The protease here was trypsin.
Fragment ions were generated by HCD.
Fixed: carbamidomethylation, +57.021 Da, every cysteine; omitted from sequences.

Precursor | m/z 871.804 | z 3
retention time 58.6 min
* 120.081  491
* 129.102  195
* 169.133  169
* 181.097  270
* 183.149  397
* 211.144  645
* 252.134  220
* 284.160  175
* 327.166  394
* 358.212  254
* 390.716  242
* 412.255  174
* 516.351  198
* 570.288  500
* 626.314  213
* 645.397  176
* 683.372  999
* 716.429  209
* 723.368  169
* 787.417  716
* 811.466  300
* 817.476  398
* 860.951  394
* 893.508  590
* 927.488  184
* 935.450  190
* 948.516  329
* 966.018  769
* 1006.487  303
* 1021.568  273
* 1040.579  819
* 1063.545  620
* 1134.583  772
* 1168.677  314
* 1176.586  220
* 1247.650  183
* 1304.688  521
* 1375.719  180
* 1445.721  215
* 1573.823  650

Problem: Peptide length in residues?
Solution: Residues: 25.

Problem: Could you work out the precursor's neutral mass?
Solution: First m/z − 1.00728, then × 3: 2612.390 Da.

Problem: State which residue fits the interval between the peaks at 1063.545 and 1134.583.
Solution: Here the gap is 71.038, a match for alanine (A) with its residue mass of 71.037.

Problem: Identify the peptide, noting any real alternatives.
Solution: LPVSSAQPLFPTAGLADMTAELQKK [confident]

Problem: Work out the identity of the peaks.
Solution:
683.372 → b7
1040.579 → b10
1134.583 → y10
966.018 → y18(2+)
787.417 → y15(2+)
1573.823 → y15
211.144 → b2
1063.545 → y9
893.508 → b9
1304.688 → y12
570.288 → int(PVSSAQ)
120.081 → immonium F
817.476 → y7
183.149 → a2
860.951 → y16(2+)
327.166 → int(PTAG)
948.516 → y8
358.212 → int(PLF)
716.429 → y6
516.351 → y4
129.102 → y1-H2O
1375.719 → y13
645.397 → y5
284.160 → int(PVS)

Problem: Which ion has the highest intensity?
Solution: The ion b7 gives the peak at m/z 683.372; it corresponds to the first 7 residues (LPVSSAQ), charge 1+.

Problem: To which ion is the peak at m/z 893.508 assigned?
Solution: mz=893.508; ion=b9; description=the first 9 residues (LPVSSAQPL), charge 1+